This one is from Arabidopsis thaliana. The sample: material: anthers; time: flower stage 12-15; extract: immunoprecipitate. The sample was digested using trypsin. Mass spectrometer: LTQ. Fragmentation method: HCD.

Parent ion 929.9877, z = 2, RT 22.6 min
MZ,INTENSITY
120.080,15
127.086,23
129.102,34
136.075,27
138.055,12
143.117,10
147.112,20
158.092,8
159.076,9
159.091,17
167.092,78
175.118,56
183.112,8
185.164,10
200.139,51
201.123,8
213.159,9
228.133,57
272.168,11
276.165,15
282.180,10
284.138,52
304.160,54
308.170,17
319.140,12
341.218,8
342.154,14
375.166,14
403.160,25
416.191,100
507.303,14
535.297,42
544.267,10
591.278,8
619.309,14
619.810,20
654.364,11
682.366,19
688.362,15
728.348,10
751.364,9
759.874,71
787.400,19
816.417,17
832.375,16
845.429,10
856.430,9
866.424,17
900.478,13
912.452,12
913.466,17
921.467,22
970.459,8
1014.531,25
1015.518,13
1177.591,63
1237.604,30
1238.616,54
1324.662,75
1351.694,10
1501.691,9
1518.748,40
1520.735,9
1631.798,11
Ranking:
1) NIIH[Carbamidomethyl]FYNLANQAVER, 90%
Modifications: carbamidomethylation on H4
Chemical formula: C83H127N25O24
Calculated monoisotopic mass: 1857.9486 Da
Bonds covered: 8 of 14
Measured neutral mass: 1857.961 Da
Fragment ions:
1324.662: y11
759.874: y12++
1177.591: y10
228.133: b2
175.118: y1
304.160: y2
200.139: a2
535.297: b4
1518.748: y12
136.075: immonium Y
1014.531: y9
921.467: precursor-NH3++
682.366: b5
787.400: y7
816.417: y13++
308.170: int(IH[Carbamidomethyl])
120.080: immonium F
342.154: int(H[Carbamidomethyl]F)
507.303: a4
845.429: b6
751.364: y12-NH3++
341.218: b3
158.092: y1-NH3